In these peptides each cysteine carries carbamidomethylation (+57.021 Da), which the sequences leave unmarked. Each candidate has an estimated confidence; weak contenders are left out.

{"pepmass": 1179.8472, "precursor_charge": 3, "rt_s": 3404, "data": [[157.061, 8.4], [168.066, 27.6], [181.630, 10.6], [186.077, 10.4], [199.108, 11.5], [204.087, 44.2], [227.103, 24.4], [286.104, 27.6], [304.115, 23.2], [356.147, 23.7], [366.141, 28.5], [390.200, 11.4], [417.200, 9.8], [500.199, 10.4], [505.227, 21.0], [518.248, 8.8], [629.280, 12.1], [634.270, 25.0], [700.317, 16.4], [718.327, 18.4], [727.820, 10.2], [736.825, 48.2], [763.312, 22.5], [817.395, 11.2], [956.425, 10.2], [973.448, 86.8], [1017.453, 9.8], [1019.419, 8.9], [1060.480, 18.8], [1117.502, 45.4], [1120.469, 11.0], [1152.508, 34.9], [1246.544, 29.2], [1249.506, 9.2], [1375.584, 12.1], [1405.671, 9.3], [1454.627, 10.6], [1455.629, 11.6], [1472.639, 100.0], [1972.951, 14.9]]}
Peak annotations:
390.200,y_3
505.227,y_4
634.270,y_5
763.312,y_6
973.448,y_8
1060.480,y_9
1117.502,y_10
1246.544,y_11
1375.584,y_12
1472.639,y_13
736.825,y_13++
304.115,b_3
417.200,b_4
518.248,b_5
718.327,b_7
817.395,b_8
1405.671,b_13
956.425,y_8-NH3
1454.627,y_13-H2O
1455.629,y_13-NH3
727.820,y_13-H2O++
157.061,b_2-H2O
286.104,b_3-H2O
629.280,b_6-H2O
700.317,b_7-H2O
199.108,internal EP-CO
227.103,internal EP
356.147,internal EPE
500.199,internal PEEGS
Rank 1: SSELTEAVETKETEEGDTEPEEGSPLEEDNEK, very high, 99%
Modifications: none
Precursor error: +0.7 ppm
Backbone bonds with an ion: 16 of 31
Observed mass: 3536.520 Da
Order not fixed by the main ion series: S1-E3, E6-A7, E9-T13, E14-E19, P25-L26, N30-K32

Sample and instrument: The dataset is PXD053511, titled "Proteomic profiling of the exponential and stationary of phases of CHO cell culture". The sample derives from Cricetulus griseus. Experimental condition: strain: CHO-K1GS (non-antibody producing); material: cell pellet; medium: CD FortiCHO with 4 mM L-glutamine; treatment: cycloheximide before harvest; dose: 100 µg/ml for 5 min; time: 96 h (exponential phase). Digestion of the proteins employed trypsin. Peptides were fragmented with HCD and the spectra were recorded on Orbitrap Eclipse.